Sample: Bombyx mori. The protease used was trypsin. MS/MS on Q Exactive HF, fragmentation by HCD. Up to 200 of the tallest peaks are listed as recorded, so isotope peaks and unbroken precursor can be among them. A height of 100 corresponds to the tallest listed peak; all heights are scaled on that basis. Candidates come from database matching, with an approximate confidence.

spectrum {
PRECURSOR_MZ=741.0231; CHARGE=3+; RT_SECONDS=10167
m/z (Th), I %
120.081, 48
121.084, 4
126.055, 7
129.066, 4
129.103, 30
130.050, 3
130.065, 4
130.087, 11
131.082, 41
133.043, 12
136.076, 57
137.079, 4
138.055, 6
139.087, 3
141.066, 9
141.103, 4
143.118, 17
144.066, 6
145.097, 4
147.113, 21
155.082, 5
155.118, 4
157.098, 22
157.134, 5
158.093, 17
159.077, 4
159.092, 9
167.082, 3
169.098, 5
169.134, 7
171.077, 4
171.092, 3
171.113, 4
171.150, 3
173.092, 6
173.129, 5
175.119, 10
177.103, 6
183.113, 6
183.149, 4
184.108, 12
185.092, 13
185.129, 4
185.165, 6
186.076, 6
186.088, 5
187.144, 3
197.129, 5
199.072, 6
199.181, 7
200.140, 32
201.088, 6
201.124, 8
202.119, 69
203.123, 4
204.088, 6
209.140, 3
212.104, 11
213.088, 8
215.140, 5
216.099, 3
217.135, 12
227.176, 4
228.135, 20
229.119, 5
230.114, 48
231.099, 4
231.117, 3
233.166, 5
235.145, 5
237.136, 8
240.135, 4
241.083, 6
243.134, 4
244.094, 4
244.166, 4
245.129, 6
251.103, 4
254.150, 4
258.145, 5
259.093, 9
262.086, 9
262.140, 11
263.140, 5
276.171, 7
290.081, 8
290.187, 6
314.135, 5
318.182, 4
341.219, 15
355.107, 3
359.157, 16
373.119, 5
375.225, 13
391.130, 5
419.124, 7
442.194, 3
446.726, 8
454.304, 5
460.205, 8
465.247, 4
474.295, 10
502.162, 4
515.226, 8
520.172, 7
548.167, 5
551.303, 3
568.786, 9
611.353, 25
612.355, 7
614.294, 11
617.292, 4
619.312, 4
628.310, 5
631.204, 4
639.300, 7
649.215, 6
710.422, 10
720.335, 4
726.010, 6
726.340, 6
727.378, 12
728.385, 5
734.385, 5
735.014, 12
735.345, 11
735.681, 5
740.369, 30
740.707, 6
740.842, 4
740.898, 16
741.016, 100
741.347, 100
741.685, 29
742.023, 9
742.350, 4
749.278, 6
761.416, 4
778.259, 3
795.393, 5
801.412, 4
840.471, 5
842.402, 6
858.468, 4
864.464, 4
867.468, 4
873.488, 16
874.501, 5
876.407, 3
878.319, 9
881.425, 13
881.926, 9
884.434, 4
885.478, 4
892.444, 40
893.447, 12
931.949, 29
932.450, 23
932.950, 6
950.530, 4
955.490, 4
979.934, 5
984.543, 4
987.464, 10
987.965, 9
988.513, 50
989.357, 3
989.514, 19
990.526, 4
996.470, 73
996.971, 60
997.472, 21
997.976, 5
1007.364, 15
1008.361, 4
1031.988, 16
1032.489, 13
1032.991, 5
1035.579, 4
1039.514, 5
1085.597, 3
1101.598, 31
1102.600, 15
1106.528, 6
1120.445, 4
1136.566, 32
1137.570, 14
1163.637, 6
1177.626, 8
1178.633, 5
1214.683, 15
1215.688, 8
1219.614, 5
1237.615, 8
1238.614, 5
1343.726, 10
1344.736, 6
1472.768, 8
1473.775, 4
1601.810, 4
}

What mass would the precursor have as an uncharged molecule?
It comes to 2220.047 Da, via (m/z − 1.00728) × 3.

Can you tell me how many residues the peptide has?
18 residues in total.

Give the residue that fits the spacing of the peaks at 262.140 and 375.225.
The difference is 113.085, which corresponds to leucine or isoleucine (L/I), residue mass 113.084.

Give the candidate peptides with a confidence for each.
[Carbamidomethyl]-TAETC[Carbamidomethyl]EEELIDYVHVLDK - 85%

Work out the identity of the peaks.
y1-H2O (129.10); y1-NH3 (130.09); a1 (131.08); imm C(cam) (133.04); imm Y (136.08); imm Y isotope (137.08); y1 (147.11); b1 (159.08); AE-CO internal (173.09); LI-CO internal (199.18); AE internal (201.09); ID-CO internal (201.12); a2 (202.12); a2 isotope (203.12); VH-CO internal (209.14); b2-H2O (212.10); ET-H2O internal (213.09); EL-CO internal (215.14); LI internal (227.18); ID internal (229.12); b2 (230.11); ET internal (231.10); b2 isotope (231.12); YV-CO internal (235.15); VH internal (237.14); EE-H2O internal (241.08); EL internal (243.13); EE internal (259.09); TC[Carbamidomethyl] internal (262.09); y2 (262.14); YV internal (263.14); C[Carbamidomethyl]E internal (290.08); b3 (359.16); ETC[Carbamidomethyl]-H2O internal (373.12); y3 (375.23); ETC[Carbamidomethyl] internal (391.13); C[Carbamidomethyl]EE internal (419.12); b4-H2O (442.19); b4 (460.21); HVLD internal (465.25); y4 (474.30); DYVH internal (515.23); ETC[Carbamidomethyl]E internal (520.17); C[Carbamidomethyl]EEE internal (548.17); y9²⁺ (551.30); y5 (611.35); y5 isotope (612.36); y6 (710.42); parent-H2O³⁺ (735.01); parent-H2O³⁺ isotope (735.35); parent-H2O³⁺ 2nd isotope (735.68); parent³⁺ (741.02); parent³⁺ isotope (741.35); parent³⁺ 2nd isotope (741.69); parent³⁺ 3rd isotope (742.02); b6 (749.28); y13²⁺ (801.41); y7 (873.49); b7 (878.32); y14²⁺ (881.43); y14²⁺ isotope (881.93); y15²⁺ (931.95); y15²⁺ isotope (932.45); y15²⁺ 2nd isotope (932.95); y16-H2O²⁺ (987.46); y16-H2O²⁺ isotope (987.97); y8 (988.51); b8-H2O (989.36); y8 isotope (989.51); y16²⁺ (996.47); y16²⁺ isotope (996.97); y16²⁺ 2nd isotope (997.47); y16²⁺ 3rd isotope (997.98); b8 (1007.36); b8 isotope (1008.36); y17²⁺ (1031.99); y17²⁺ isotope (1032.49); y17²⁺ 2nd isotope (1032.99); y9 (1101.60); y9 isotope (1102.60); b9 (1120.45); y10 (1214.68); y10 isotope (1215.69); y11 (1343.73); y11 isotope (1344.74); y12 (1472.77); y12 isotope (1473.78); y13 (1601.81)

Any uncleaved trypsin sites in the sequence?
None.